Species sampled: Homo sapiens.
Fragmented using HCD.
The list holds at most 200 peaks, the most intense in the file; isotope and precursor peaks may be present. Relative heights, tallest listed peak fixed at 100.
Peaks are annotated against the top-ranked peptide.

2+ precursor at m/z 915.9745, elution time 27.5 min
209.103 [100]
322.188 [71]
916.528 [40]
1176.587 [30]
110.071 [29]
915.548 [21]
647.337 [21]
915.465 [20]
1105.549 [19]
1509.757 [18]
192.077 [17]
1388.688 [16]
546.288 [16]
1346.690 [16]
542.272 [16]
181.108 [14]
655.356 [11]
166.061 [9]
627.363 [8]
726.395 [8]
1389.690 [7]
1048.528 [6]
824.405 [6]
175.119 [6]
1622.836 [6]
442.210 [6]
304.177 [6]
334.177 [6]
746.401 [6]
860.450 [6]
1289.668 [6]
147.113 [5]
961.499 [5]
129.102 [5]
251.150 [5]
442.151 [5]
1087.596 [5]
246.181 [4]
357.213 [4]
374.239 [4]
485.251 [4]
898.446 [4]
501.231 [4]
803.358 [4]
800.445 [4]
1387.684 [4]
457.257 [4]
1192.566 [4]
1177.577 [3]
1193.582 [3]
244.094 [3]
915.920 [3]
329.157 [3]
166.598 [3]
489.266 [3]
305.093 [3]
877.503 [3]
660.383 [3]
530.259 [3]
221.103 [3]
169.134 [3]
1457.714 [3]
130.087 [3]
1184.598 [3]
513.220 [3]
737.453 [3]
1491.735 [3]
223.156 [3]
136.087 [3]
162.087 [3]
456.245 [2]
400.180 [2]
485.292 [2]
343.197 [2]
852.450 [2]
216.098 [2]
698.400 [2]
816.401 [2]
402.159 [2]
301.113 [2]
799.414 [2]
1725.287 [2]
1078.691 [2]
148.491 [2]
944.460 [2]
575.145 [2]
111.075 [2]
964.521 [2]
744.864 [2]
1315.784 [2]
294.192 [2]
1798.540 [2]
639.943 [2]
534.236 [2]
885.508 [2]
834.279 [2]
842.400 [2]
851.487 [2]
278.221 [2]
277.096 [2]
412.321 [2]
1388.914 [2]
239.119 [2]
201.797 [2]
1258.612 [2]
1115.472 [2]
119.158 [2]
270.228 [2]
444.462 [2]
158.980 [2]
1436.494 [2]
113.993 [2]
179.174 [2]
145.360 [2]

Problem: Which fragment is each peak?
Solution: 147.113 y1, 246.181 y2, 374.239 y3, 489.266 y4, 546.288 y5, 647.337 y6, 746.401 y7, 860.450 y8, 961.499 y9, 1048.528 y10, 1105.549 y11, 1176.587 y12, 1289.668 y13, 1346.690 y14, 1509.757 y15, 1622.836 y16, 209.103 b2, 322.188 b3, 485.251 b4, 542.272 b5, 655.356 b6, 726.395 b7, 1184.598 b12, 1457.714 b15, 129.102 y1-H2O, 130.087 y1-NH3, 357.213 y3-NH3, 944.460 y9-NH3, 1491.735 y15-H2O, 304.177 b3-H2O, 181.108 a2, 294.192 a3, 457.257 a4, 627.363 a6, 698.400 a7, 216.098 int. TN, 223.156 int. HL-CO, 244.094 int. DQ, 251.150 int. HL, 301.113 int. GDQ, 334.177 int. LYG, 400.180 int. GDQV, 110.071 immonium H, 111.075 immonium H 13C

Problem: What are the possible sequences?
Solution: AHLYGIAGSTNVTGDQVK (prob. 99%)